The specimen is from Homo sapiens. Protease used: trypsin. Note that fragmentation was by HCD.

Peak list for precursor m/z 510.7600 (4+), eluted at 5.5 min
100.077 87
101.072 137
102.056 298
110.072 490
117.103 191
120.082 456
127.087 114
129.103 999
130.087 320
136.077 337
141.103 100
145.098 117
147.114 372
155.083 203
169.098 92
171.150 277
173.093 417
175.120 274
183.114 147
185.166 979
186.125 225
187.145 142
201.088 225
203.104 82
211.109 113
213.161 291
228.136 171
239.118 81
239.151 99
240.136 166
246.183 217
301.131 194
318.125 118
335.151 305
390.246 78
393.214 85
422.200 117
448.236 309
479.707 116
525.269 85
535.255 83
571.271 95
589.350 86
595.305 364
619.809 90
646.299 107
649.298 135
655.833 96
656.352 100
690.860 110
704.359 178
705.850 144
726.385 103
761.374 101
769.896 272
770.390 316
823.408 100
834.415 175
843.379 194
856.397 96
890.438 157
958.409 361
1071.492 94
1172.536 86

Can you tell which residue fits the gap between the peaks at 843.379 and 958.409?
The observed gap, 115.030, agrees with the residue mass of asparagine (N) with deamidation, 115.027.

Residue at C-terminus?
K (lysine).

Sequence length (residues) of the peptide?
17 residues.

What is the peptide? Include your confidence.
#1 IVVQKYHTIN(deam)GHNC(cam)EVK (confidence 90%)

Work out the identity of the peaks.
101.072: immonium Q
102.056: immonium E
110.072: immonium H
129.103: y1-H2O
130.087: y1-NH3
136.077: immonium Y
147.114: y1
185.166: a2
213.161: b2
246.183: y2
479.707: y8^2+
535.255: y4
646.299: y11-H2O^2+
649.298: y5
843.379: y7
856.397: y14-NH3^2+
958.409: y8
1071.492: y9
1172.536: y10